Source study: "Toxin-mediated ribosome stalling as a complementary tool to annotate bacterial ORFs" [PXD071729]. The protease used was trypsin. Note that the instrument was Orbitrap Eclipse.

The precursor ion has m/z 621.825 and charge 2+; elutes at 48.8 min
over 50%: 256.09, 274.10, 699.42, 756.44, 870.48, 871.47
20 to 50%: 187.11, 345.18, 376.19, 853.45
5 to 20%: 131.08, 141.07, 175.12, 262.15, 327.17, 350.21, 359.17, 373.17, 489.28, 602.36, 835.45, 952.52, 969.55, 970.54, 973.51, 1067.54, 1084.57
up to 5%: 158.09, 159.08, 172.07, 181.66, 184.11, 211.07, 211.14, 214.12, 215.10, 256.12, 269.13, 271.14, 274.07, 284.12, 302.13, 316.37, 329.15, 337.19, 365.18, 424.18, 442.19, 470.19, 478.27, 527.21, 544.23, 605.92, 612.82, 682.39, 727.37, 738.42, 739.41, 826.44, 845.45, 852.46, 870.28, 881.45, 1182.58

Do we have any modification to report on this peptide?
No, none to report.

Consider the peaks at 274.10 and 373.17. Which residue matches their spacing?
The residue mass of valine (V) is 99.07, which matches the gap of 99.07.

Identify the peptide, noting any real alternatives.
ASDVNGPLINSR
Est. probability: 99%

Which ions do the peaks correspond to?
- y1, 175.12
- y2, 262.15
- y3, 376.19
- y4, 489.28
- y5, 602.36
- y6, 699.42
- y6++, 350.21
- y7, 756.44
- y8, 870.48
- y9, 969.55
- y10, 1084.57
- b2, 159.08
- b3, 274.10
- b4, 373.17
- b6, 544.23
- y1-NH3, 158.09
- y3-NH3, 359.17
- y6-NH3, 682.39
- y7-H2O, 738.42
- y7-NH3, 739.41
- y8-NH3, 853.45
- y9-NH3, 952.52
- y10-NH3, 1067.54
- b2-H2O, 141.07
- b3-H2O, 256.09
- b5-NH3, 470.19
- b6-NH3, 527.21
- a2, 131.08
- a4, 345.18
- prec-H2O++, 612.82
- internal-NG, 172.07
- internal-DV-CO, 187.11
- internal-PL, 211.14
- internal-VN, 214.12
- internal-DV, 215.10
- internal-NGP, 269.13
- internal-VNG, 271.14
- internal-SDV-H2O, 284.12
- internal-SDV, 302.13
- internal-DVN, 329.15

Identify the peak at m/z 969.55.
That peak, m/z 969.55, is y9: the last 9 residues (VNGPLINSR), charge 1+.

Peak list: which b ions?
b2, b3, b4 and b6.

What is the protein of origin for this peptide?
Malate synthase G (glcB, P9WK17), residues 378 to 389.